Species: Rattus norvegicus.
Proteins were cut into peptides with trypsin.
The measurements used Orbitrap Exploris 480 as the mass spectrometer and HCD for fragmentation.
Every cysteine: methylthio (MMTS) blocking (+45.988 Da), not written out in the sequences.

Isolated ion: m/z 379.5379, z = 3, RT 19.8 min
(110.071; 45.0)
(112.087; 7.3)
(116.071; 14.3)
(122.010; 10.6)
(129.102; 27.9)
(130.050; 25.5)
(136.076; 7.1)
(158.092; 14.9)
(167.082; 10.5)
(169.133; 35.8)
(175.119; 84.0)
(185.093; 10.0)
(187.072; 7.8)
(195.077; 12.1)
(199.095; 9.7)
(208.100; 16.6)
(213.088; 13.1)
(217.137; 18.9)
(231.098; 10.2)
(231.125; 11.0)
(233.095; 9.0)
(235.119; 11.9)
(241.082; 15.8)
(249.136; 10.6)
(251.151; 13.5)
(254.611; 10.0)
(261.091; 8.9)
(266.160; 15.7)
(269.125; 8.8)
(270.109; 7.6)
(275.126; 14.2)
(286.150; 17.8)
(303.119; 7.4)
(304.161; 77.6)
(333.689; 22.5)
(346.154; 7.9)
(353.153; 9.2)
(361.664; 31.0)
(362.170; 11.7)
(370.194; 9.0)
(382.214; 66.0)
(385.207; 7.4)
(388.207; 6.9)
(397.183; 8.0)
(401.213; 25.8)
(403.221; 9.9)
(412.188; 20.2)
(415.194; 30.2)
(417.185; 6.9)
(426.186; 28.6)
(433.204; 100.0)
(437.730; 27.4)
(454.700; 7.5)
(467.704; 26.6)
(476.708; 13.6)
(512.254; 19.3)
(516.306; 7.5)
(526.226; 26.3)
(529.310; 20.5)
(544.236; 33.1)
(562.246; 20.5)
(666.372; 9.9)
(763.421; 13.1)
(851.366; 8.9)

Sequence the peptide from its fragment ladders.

Converting the precursor at m/z 379.5379 (3+) to neutral mass gives 1135.592 Da.

y series, read from the C-terminus, beginning at water plus a proton (19.018):
y1 175.119: +156.101 = R
y2 304.161: +129.042 = E
y3 401.213: +97.052 = P
y4 529.310: +128.097 = K
y5 666.372: +137.062 = H
y6 763.421: +97.049 = P
What is left from the last y ion to MH+: 373.18 = a stretch of undetermined residues

That gives <gap 373.18>PHKPER; these steps do not settle the rest.

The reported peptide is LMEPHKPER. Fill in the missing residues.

373.18 = LME (calculated 373.167)
Whole peptide: calculated 1135.581 Da, measured 1135.592.

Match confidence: strong, 90%
Identified fragments: 110.071 is imm. H, 112.087 is imm. R-NH3, 158.092 is y1-NH3, 175.119 is y1, 217.137 is a2, 286.150 is y2-H2O, 304.161 is y2, 333.689 is y5++, 382.214 is y6++, 401.213 is y3, 437.730 is y7-H2O++, 512.254 is y8++, 529.310 is y4, 666.372 is y5, 763.421 is y6